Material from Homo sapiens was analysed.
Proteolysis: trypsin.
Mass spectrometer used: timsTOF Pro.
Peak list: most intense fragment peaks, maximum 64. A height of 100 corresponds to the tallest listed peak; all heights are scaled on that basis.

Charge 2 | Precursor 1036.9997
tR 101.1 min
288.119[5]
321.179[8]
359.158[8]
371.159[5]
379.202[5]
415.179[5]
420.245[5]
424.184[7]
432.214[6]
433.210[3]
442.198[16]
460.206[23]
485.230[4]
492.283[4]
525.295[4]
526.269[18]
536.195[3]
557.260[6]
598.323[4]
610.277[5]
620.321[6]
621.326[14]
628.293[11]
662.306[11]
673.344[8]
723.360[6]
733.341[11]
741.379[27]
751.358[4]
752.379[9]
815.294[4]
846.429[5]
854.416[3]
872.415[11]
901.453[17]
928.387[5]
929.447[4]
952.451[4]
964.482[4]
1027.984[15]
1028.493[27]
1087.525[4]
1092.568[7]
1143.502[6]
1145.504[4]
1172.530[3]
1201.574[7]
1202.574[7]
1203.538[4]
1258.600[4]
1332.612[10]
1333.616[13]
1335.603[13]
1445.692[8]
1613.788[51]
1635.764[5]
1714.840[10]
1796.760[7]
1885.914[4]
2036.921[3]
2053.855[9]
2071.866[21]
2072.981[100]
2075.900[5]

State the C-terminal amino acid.
K (lysine).

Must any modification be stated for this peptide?
The answer is no.

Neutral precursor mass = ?
Subtract 1.00728 from the m/z and multiply the result by 2: 2071.985 Da.

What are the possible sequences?
- TAADTPAIMNWDLFFTMK 0.99

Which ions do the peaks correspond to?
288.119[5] [ADT internal]
321.179[8] [?]
359.158[8] [b4]
371.159[5] [?]
379.202[5] [y3]
415.179[5] [?]
420.245[5] [?]
424.184[7] [?]
432.214[6] [?]
433.210[3] [?]
442.198[16] [b5-H2O]
460.206[23] [b5]
485.230[4] [?]
492.283[4] [?]
525.295[4] [?]
526.269[18] [y4]
536.195[3] [?]
557.260[6] [b6]
598.323[4] [?]
610.277[5] [b7-H2O]
620.321[6] [?]
621.326[14] [?]
628.293[11] [b7]
662.306[11] [?]
673.344[8] [y5]
723.360[6] [y11++]
733.341[11] [?]
741.379[27] [b8]
751.358[4] [?]
752.379[9] [?]
815.294[4] [?]
846.429[5] [?]
854.416[3] [b9-H2O]
872.415[11] [b9]
901.453[17] [y7]
928.387[5] [?]
929.447[4] [?]
952.451[4] [?]
964.482[4] [?]
1027.984[15] [precursor-H2O++]
1028.493[27] [precursor-NH3++]
1087.525[4] [y8]
1092.568[7] [?]
1143.502[6] [?]
1145.504[4] [?]
1172.530[3] [b11]
1201.574[7] [y9]
1202.574[7] [y9 M+1]
1203.538[4] [?]
1258.600[4] [?]
1332.612[10] [y10]
1333.616[13] [y10 M+1]
1335.603[13] [?]
1445.692[8] [y11]
1613.788[51] [y13]
1635.764[5] [?]
1714.840[10] [y14]
1796.760[7] [?]
1885.914[4] [?]
2036.921[3] [?]
2053.855[9] [?]
2071.866[21] [?]
2072.981[100] [precursor]
2075.900[5] [?]
Probable second peptide in the scan: DVAQALSFEDQIC(+71.04)TPDLVVFLAC(+71.04)ANQR, charge 3, m/z 1036.85; its peaks: b6 598.32, y5 662.31, y6 733.34, y7 846.43, y9 1092.57